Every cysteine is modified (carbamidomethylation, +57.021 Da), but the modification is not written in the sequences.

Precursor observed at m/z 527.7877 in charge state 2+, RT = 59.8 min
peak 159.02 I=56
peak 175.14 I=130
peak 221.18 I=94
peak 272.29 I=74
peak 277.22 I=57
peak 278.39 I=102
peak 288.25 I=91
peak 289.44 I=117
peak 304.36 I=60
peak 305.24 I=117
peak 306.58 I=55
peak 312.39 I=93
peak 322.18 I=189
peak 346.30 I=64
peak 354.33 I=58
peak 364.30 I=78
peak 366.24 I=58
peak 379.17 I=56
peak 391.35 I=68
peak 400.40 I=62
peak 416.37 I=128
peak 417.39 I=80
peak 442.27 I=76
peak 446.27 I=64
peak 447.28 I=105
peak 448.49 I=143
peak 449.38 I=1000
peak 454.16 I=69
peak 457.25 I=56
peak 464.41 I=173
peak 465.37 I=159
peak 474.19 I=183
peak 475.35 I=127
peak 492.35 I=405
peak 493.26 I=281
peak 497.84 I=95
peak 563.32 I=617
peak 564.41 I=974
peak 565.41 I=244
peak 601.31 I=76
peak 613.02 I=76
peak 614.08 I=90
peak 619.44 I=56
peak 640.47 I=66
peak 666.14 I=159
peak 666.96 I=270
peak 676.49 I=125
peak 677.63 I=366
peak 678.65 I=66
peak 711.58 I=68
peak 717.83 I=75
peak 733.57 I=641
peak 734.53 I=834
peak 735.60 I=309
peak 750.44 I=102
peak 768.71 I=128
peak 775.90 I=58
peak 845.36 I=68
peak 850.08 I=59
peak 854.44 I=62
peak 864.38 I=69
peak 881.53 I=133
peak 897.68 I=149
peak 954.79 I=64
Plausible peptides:
1. TGYGLFQIR (99%)
Chemical formula: C49H75N13O13
Backbone bonds with an ion: 7 of 8
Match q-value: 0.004
Protein match: Lysozyme like 4 (LYZL4, A0A8D1GZ77)
Location: 71-79
Taxon: Sus scrofa
Precursor neutral mass: 1053.561 Da
Specificity: one end was not made by the enzyme
Stretches of unproven order: T1-G2
What each peak is:
m/z 733.57: y6
m/z 563.32: y4
m/z 492.35: b5
m/z 322.18: b3
m/z 175.14: y1
m/z 416.37: y3
m/z 676.49: y5
m/z 750.44: b7-NH3
m/z 288.25: y2
m/z 159.02: b2
m/z 379.17: b4

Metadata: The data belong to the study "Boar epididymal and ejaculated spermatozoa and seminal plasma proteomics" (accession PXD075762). The sample is from Sus scrofa domesticus. Recorded for this sample: strain: Pietrain; material: epididymal spermatozoa; health: mature fertile; fraction: gel band 19; extract: SDS extraction, SDS-PAGE in-gel tryptic digest. Digestion of the proteins employed trypsin. Fragmentation: CID; instrument: LTQ Orbitrap Velos. Fragment masses are of low resolution, good to about 0.5 m/z.